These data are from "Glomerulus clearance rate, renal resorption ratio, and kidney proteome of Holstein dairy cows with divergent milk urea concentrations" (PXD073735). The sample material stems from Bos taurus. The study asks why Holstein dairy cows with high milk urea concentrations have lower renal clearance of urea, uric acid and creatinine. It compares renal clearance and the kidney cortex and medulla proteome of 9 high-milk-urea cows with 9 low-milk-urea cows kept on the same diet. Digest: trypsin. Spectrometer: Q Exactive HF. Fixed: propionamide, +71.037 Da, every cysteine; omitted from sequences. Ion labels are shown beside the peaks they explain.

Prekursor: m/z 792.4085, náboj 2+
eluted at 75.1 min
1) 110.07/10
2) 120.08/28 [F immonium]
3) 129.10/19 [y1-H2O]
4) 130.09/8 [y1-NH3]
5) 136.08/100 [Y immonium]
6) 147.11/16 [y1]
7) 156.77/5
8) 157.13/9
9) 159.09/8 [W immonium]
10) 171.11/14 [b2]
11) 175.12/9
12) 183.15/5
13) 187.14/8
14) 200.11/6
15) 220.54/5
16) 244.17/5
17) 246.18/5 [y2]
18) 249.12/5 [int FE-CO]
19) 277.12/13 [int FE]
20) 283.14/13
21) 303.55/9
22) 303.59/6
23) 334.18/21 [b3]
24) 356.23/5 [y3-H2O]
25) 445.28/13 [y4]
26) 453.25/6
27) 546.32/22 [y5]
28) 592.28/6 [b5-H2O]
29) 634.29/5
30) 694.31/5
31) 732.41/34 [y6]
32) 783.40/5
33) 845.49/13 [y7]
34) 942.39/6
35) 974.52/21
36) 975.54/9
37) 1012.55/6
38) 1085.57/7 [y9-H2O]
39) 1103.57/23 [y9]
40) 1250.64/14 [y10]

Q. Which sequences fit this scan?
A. LGYFEELWTAQVK, probability 99%

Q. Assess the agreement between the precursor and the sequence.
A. The computed m/z is 792.4088; the error is therefore -0.4 ppm.